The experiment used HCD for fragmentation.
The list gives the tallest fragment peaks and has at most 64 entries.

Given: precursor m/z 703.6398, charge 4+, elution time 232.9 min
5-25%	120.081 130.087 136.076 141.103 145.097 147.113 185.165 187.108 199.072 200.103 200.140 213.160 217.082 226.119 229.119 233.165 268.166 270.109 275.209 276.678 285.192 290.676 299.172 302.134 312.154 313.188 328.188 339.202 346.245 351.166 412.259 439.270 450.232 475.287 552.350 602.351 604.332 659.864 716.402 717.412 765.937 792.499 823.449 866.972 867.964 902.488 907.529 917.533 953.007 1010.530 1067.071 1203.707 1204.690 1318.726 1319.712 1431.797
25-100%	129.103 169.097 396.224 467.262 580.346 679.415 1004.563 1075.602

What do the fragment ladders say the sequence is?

Since the precursor at m/z 703.6398 has charge 4+, its neutral mass is 2810.530 Da.

y ions: C-terminus first, starting mass water plus a proton (19.018):
y1 147.113: +128.095 = K
y2 275.209: +128.096 = K
y3 346.245: +71.036 = A
y4 475.287: +129.042 = E
y5 604.332: +129.045 = E
y6 717.412: +113.080 = L/I
y8 917.533: +200.121 = possibly L/I + S, or T + V (order not shown)
y9 1004.563: +87.030 = S
y10 1075.602: +71.039 = A
y11 1203.707: +128.105 = K
y12 1318.726: +115.019 = D
y13 1431.797: +113.071 = L/I
Last y ion to whole peptide (MH+): 1379.74 = residues not identified by this step

Series: b; read from: N-terminus; start: a proton (1.007):
b2 169.097: +168.090 = possibly A + P (order not shown)
b3 268.166: +99.069 = V
b4 396.224: +128.058 = Q
b5 467.262: +71.038 = A
b6 580.346: +113.084 = L/I
b7 679.415: +99.069 = V
b8 792.499: +113.084 = L/I
b9 907.529: +115.030 = D

Between the cleavages of b 907.529 and y 1431.797, by the precursor mass: 473.22 = residues not identified by this step

Sequence with mass gaps: [168.090 Da]VQALVLD[473.22 Da]LDKAS[200.121 Da]LEEAKK. Mass does not tell L from I, so L stands for either.

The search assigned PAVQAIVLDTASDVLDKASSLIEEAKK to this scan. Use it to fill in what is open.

PA accounts for the 168.090 gap (calc. 168.090).
TASDV accounts for the 473.22 gap (calc. 473.212).
SL accounts for the 200.121 gap (calc. 200.116).
Whole peptide: calculated 2810.528 Da, measured 2810.530.

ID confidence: 99%
Annotated peaks:
- 147.113: y1
- 275.209: y2
- 346.245: y3
- 475.287: y4
- 604.332: y5
- 717.412: y6
- 917.533: y8
- 1004.563: y9
- 1075.602: y10
- 1203.707: y11
- 602.351: y11^2
- 1318.726: y12
- 659.864: y12^2
- 1431.797: y13
- 716.402: y13^2
- 765.937: y14^2
- 823.449: y15^2
- 866.972: y16^2
- 902.488: y17^2
- 953.007: y18^2
- 1010.530: y19^2
- 1067.071: y20^2
- 169.097: b2
- 268.166: b3
- 396.224: b4
- 467.262: b5
- 580.346: b6
- 679.415: b7
- 792.499: b8
- 907.529: b9
- 129.103: y1-H2O
- 130.087: y1-NH3
- 450.232: b5-NH3
- 141.103: a2
- 439.270: a5
- 552.350: a6
- 185.165: int IV-CO
- 199.072: int DT-H2O
- 200.103: int QA
- 200.140: int KA
- 213.160: int IV
- 217.082: int DT
- 229.119: int LD
- 299.172: int AVQ
- 302.134: int SDV
- 313.188: int QAI
- 328.188: int VLD
- 412.259: int VQAI